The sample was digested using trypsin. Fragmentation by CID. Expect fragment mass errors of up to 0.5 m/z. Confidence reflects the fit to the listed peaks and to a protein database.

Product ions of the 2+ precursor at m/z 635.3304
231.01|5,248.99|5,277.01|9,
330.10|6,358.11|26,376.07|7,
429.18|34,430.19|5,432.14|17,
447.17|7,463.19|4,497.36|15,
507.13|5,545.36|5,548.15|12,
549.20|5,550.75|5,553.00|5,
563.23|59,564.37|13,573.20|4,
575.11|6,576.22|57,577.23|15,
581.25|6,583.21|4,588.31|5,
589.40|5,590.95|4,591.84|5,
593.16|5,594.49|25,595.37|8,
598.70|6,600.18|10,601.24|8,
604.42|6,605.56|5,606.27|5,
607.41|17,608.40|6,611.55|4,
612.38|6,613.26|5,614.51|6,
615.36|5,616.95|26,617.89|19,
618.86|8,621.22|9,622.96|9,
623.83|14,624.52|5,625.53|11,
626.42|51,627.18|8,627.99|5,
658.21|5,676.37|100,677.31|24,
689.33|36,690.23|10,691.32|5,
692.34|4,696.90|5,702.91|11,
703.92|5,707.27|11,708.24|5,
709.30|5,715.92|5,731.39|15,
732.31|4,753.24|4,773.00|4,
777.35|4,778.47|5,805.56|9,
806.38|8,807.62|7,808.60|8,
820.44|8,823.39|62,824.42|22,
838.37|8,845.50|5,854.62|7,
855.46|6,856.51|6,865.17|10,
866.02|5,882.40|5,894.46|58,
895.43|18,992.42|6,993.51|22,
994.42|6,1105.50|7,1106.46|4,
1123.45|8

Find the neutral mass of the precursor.
1268.646 Da, i.e. (m/z − 1.00728) × 2.

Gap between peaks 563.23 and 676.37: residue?
The residue matching the gap of 113.14 is leucine or isoleucine (L/I), residue mass 113.08.

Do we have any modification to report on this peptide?
No modification to report.

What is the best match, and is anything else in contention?
EFVAFLMDGLK (prob. 0.99)

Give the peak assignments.
277.01,b2
358.11,b3-H2O
376.07,b3
429.18,b4-H2O
432.14,y4
447.17,b4
497.36,y9²⁺
563.23,y5
564.37,y5 isotope
576.22,b5-H2O
577.23,b5-H2O isotope
626.42,p-H2O²⁺
676.37,y6
677.31,y6 isotope
689.33,b6-H2O
690.23,b6-H2O isotope
707.27,b6
708.24,b6 isotope
820.44,b7-H2O
823.39,y7
824.42,y7 isotope
838.37,b7
894.46,y8
895.43,y8 isotope
992.42,b9-H2O
993.51,y9
994.42,y9 isotope
1105.50,b10-H2O
1106.46,b10-H2O isotope
1123.45,b10

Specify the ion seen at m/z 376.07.
Assignment for m/z 376.07: b3, i.e. the first 3 residues (EFV), charge 1+.

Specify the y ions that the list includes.
y4, y5, y6, y7, y8 and y9.